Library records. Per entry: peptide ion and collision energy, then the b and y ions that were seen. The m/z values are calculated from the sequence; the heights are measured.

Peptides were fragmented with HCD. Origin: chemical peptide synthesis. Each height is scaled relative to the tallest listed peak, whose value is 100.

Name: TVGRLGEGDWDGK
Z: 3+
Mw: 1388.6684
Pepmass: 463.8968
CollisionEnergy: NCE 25
ProductMz intensity assignment
201.123 7 b2
204.134 6 y2
505.241 3 y4
595.283 100 y11^2+
644.818 16 y12^2+
677.289 2 y6

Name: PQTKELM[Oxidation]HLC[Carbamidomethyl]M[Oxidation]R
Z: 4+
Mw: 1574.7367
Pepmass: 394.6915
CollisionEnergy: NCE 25
ProductMz intensity assignment
175.119 20 y1
226.119 60 b2
228.134 10 b4^2+
292.656 30 b5^2+
298.138 60 y4^2+
322.154 20 y2
327.166 30 b3
327.832 30 b8^3+
366.668 40 y5^2+
440.185 30 y6^2+
450.882 60 y10^3+
455.261 10 b4
482.185 80 y3
491.245 100 b8^2+
493.569 40 y11^3+
496.727 50 y7^2+
561.249 40 y8^2+
595.269 50 y4
625.296 10 y9^2+
732.328 20 y5

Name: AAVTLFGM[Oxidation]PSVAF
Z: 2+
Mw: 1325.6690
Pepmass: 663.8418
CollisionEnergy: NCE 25
ProductMz intensity assignment
166.086 98 y1
237.123 100 y2
242.150 18 b3
343.198 17 b4
456.282 43 b5
520.277 86 y5
724.333 20 y7
807.407 34 b8
871.402 37 y8
1090.560 33 b11
1161.597 17 b12